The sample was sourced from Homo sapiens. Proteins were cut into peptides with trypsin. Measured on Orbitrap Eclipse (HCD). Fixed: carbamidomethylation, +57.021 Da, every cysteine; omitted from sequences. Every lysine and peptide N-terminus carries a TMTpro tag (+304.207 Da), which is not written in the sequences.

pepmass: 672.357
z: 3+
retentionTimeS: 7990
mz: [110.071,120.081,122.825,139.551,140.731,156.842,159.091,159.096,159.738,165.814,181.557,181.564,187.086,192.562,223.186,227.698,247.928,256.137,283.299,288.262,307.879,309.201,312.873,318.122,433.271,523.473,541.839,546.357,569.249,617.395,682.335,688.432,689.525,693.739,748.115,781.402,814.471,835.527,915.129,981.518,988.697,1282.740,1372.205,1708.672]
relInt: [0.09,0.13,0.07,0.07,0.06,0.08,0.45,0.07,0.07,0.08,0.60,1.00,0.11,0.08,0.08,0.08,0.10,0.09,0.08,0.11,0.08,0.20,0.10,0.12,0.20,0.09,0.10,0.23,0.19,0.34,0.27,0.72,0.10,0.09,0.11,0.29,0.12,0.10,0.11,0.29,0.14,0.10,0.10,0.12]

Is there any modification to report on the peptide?
No, none.

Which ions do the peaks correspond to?
569.249 y4; 682.335 y5; 781.402 y6; 981.518 y8; 433.271 b1; 546.357 b2; 617.395 b3; 688.432 b4; 318.122 y2-NH3; 120.081 Imm-F; 159.091 Imm-W

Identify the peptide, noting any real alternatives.
#1 QLAAWCSLVLSFCR, probability 0.99

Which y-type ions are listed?
y4, y5, y6 and y8.

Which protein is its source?
Vacuolar protein-sorting-associated protein 25 (VPS25, Q9BRG1), residues 29 to 42.

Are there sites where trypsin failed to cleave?
No missed cleavages.

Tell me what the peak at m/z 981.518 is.
m/z 981.518 corresponds to y8, i.e. the last 8 residues (SLVLSFCR), charge 1+.